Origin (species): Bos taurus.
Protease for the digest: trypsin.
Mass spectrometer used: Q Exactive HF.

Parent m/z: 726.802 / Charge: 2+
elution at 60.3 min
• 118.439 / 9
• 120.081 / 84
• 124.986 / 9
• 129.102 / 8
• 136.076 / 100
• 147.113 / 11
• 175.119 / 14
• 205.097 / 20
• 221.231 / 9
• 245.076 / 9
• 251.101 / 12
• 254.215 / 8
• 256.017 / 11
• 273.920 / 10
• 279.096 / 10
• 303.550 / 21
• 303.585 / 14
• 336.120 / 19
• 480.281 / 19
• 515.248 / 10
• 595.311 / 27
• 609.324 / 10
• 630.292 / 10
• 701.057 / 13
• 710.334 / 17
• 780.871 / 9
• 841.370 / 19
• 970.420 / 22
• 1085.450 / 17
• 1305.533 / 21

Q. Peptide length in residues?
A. Residue count: 12.

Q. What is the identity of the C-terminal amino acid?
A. K = lysine.

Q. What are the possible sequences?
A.
* FGYDEMDN[+0.9840]GYLK	secure

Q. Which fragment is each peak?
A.
- imm(F), 120.08
- y1-H2O, 129.10
- imm(Y), 136.08
- y1, 147.11
- b2, 205.10
- int. DE, 245.08
- int. YD-CO, 251.10
- int. YD, 279.10
- int. GYD, 336.12
- y4, 480.28
- y5, 595.31
- y6, 710.33
- y7, 841.37
- y8, 970.42
- y9, 1085.45
- y11, 1305.53

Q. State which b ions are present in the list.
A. b2.

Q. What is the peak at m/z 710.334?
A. m/z 710.334 is assigned as y6, that is, the last 6 residues (DNGYLK), charge 1+.